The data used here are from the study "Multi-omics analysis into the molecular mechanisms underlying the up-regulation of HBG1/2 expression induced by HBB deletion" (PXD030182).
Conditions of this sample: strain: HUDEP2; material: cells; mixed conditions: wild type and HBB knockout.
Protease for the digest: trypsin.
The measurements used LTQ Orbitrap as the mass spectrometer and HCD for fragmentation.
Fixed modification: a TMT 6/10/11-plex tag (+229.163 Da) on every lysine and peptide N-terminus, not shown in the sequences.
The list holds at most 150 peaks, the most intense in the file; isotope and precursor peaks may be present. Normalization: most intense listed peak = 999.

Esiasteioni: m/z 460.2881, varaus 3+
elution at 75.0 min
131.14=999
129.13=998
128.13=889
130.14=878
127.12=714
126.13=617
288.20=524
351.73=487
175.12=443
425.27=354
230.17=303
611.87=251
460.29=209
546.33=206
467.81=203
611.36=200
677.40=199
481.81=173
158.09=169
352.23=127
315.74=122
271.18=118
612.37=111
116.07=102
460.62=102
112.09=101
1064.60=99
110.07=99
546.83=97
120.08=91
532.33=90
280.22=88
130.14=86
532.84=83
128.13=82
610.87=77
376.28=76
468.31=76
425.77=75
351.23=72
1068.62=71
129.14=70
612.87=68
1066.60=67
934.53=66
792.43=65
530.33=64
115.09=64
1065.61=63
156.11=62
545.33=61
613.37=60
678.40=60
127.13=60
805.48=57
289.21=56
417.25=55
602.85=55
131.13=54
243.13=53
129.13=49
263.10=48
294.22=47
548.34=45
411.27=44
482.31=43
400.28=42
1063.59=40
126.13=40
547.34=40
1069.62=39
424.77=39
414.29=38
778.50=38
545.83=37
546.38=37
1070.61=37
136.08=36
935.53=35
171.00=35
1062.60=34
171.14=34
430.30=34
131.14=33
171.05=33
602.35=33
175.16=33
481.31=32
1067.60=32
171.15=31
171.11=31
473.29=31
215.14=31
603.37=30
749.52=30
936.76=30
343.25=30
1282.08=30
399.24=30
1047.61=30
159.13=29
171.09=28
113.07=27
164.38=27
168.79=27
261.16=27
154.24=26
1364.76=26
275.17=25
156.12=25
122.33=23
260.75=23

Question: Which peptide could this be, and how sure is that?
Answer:
1. KDFLELR: 0.99

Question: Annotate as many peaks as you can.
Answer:
131.14 tag reporter
129.13 tag reporter
128.13 tag reporter
130.14 tag reporter
127.12 tag reporter
126.13 tag reporter
288.20 y2
351.73 b2 2+
175.12 y1
425.27 b3 2+
230.17 whole tag
460.29 prec 3+
546.33 b5 2+
677.40 y5
481.81 b4 2+
158.09 y1-NH3
352.23 b2 2+ isotope
271.18 y2-NH3
460.62 prec 3+ isotope
112.09 imm R-NH3
546.83 b5 2+ isotope
120.08 imm F
130.14 tag reporter
128.13 tag reporter
425.77 b3 2+ isotope
129.14 tag reporter
792.43 y6
530.33 y4
678.40 y5 isotope
127.13 tag reporter
289.21 y2 isotope
417.25 y3
131.13 tag reporter
243.13 LE internal
129.13 tag reporter
263.10 DF internal
294.22 b1 2+
482.31 b4 2+ isotope
126.13 tag reporter
547.34 b5 2+ 2nd isotope
131.14 tag reporter
473.29 b4-NH3 2+
215.14 LE-CO internal
399.24 y3-H2O
261.16 FL internal

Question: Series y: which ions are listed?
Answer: y1, y2, y3, y4, y5 and y6.

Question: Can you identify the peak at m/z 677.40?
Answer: Ion y5 is the peak at m/z 677.40: the last 5 residues (FLELR), charge 1+.

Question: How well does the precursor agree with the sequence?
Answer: The theoretical value, m/z 460.2868, yields a relative error of +2.8 ppm.

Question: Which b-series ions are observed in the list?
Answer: b1, b2, b3, b4 and b5.